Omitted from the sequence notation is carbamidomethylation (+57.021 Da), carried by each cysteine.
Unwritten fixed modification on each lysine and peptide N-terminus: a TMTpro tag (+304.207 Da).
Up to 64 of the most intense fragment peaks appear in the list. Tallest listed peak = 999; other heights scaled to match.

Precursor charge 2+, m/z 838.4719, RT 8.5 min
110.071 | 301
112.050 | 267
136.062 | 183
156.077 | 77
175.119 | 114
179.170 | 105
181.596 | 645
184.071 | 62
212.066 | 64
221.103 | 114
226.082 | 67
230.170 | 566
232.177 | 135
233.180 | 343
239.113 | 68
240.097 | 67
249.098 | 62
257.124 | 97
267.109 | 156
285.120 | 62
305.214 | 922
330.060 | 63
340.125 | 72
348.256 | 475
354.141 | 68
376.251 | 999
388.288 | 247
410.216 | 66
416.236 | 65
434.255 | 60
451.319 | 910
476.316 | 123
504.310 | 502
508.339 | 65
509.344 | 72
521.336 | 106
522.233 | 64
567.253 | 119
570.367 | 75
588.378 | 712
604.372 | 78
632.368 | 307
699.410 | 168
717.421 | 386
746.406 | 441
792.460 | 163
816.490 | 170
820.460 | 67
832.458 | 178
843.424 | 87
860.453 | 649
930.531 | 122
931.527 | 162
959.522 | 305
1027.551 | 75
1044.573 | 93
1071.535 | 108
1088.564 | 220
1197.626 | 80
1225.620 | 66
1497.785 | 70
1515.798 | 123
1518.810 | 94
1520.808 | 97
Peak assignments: y1 (451.319), y2 (588.378), y3 (717.421), y4 (816.490), y5 (930.531), y6 (1044.573), b1 (376.251), b2 (504.310), b3 (632.368), b4 (746.406), b5 (860.453), b6 (959.522), b7 (1088.564), b8 (1225.620), y2-18 (570.367), y3-18 (699.410), y6-17 (1027.551), b5-17 (843.424), b7-17 (1071.535), a1 (348.256), a2 (476.316), a3 (604.372), a5 (832.458), a6 (931.527), a8 (1197.626), int. EH-28 (239.113), int. EH-18 (249.098), int. QQ (257.124), int. EH (267.109), imm(H) (110.071), tag ion (305.214)
Likeliest peptide: AQQNNVEHK (prob. 99%)
Modifications: only the fixed ones; Elemental formula: C59[13C]14H120N18[15N]4O22; Calculated mass: 1674.9299 Da; Error: -0.4 ppm; From protein: Small ribosomal subunit protein eS7 (Rps7, P62082)

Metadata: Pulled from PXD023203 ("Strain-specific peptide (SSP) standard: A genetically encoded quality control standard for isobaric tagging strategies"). The biological source of the sample is Mus musculus. Recorded for this sample: material: liver; mixed channels: liver from 8 mouse strains (129S1/SvImJ, A/J, C57BL/6J, CAST/EiJ, NOD/ShiLtJ, NZO/HlLtJ, PWK/PhJ, WSB/EiJ). Enzyme: trypsin. Fragment spectra were generated by HCD and measured on Orbitrap Eclipse.